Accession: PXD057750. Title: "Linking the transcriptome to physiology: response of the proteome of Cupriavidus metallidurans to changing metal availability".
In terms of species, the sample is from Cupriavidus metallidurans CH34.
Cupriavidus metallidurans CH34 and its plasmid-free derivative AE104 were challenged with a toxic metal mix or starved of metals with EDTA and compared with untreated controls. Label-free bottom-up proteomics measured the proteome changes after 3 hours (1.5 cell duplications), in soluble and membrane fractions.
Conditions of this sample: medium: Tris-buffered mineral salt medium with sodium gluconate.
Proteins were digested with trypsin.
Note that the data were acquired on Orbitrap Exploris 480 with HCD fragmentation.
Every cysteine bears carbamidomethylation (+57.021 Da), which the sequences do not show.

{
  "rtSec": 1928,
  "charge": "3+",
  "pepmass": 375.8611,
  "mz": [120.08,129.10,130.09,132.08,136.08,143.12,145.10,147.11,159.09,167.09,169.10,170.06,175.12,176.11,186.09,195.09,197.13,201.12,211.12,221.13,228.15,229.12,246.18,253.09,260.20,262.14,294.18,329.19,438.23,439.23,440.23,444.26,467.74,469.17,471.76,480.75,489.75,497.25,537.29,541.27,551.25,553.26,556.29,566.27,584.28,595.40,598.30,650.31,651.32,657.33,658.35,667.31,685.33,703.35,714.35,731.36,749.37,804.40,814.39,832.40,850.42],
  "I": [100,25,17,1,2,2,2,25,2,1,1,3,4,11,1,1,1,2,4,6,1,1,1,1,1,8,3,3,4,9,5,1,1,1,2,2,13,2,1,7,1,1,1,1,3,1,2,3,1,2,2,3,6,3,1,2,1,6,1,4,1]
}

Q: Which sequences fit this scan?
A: FTARPN(deam)GSFK
Conf.: 0.98

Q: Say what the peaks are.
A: 120.08 is immonium F, 129.10 is y1-H2O, 130.09 is y1-NH3, 147.11 is y1, 221.13 is a2, 228.15 is internal AR, 294.18 is y2, 329.19 is internal TAR, 438.23 is y4, 439.23 is y8++, 440.23 is internal ARPN(deam), 480.75 is y9-H2O++, 489.75 is y9++, 553.26 is y5, 556.29 is b5-NH3, 650.31 is y6, 804.40 is a8, 814.39 is b8-H2O, 832.40 is b8

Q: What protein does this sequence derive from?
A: Large ribosomal subunit protein bL35 (rpmI, Q1LP78), residues 14 to 23.

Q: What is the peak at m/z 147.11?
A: You are looking at y1 at m/z 147.11, which corresponds to the last residue (K), charge 1+.